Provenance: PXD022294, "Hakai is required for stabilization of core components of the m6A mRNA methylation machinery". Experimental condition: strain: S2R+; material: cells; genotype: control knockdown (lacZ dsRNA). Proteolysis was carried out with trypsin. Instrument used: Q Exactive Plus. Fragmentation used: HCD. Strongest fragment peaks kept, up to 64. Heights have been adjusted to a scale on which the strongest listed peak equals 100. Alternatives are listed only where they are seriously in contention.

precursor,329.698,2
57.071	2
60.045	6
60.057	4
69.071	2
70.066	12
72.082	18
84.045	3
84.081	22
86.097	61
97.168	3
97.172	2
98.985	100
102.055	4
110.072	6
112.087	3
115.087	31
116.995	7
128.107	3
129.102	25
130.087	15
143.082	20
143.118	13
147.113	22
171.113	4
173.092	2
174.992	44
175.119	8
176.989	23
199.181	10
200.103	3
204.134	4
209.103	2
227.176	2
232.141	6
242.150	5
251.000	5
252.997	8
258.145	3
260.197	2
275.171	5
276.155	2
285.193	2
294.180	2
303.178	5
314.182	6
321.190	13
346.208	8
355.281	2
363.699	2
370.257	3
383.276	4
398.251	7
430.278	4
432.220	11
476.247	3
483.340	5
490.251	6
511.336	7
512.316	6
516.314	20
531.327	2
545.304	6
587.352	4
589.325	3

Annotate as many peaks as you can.
mz,ion
84.08,imm. K-NH3
86.10,imm. L/I
115.09,a2
129.10,y1-H2O
130.09,y1-NH3
143.08,b2
147.11,y1
200.10,b3
204.13,y2
242.15,AGL internal
258.15,y3-NH3
275.17,y3
294.18,y7²⁺
346.21,y4
516.31,y6
587.35,y7

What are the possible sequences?
AAGLAAGK [very high, 99%]

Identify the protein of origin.
Trifunctional purine biosynthetic protein adenosine-3 (Gart, P00967), residues 152 to 159; the same sequence is also encoded elsewhere (other genes: 1).

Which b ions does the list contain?
b2 and b3.

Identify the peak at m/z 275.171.
Ion y3 is the peak at m/z 275.171: the last 3 residues (AGK), charge 1+.